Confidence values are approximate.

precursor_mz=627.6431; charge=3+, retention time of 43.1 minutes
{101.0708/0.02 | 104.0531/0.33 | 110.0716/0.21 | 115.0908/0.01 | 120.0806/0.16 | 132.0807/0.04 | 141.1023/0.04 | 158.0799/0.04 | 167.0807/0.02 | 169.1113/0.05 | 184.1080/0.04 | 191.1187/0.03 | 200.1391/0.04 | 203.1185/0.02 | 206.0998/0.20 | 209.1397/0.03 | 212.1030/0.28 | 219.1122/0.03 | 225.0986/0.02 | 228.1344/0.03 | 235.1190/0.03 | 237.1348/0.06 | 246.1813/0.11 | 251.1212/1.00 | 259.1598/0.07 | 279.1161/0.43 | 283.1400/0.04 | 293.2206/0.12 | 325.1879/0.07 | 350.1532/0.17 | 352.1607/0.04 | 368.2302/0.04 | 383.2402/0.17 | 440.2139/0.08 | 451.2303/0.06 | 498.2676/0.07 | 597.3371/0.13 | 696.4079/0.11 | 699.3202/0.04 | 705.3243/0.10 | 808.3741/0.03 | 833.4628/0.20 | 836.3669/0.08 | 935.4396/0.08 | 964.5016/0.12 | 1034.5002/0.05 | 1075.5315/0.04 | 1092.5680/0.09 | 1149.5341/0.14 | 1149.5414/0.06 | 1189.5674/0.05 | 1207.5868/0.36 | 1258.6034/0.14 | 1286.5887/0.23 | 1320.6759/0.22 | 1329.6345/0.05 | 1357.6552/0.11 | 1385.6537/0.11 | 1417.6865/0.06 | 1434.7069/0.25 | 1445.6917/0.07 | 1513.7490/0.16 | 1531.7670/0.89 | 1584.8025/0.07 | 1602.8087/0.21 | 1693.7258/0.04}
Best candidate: MFAPNIDQMHVVDHVK, probability 99%
Chemical formula: C83H129N23O23S2 | Calculated monoisotopic mass: 1879.9073 Da | Matched intensity: 76% | Cleavages seen: 13 of 15 | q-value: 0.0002 | Neutral mass: 1879.907 Da | Order taken from the database: M1-F2, V15-K16
Peak identities:
  101.0708 imm(Q)
  104.0531 imm(M)
  110.0716 imm(H)
  120.0806 imm(F)
  184.1080 int(PN-CO)
  191.1187 int(FA-CO)
  200.1391 int(NI-CO)
  209.1397 int(HV-CO)
  212.1030 int(PN)
  219.1122 int(FA)
  228.1344 int(NI)
  237.1348 int(HV)
  246.1813 y2
  251.1212 a2
  279.1161 b2
  283.1400 int(APN)
  325.1879 int(PNI)
  350.1532 b3
  352.1607 int(VDH)
  383.2402 y3
  440.2139 int(PNID)
  451.2303 int(HVVD)
  498.2676 y4
  597.3371 y5
  696.4079 y6
  833.4628 y7
  964.5016 y8
  1075.5315 y9-NH3
  1092.5680 y9
  1189.5674 y10-H2O
  1207.5868 y10
  1320.6759 y11
  1417.6865 y12-NH3
  1434.7069 y12
  1513.7490 y13-H2O
  1531.7670 y13
  1584.8025 y14-H2O
  1602.8087 y14

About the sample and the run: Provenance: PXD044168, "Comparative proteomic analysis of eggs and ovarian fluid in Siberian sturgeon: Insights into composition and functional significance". Organism: Acipenser baerii. The digest was prepared with trypsin. The data come from Orbitrap Exploris 480.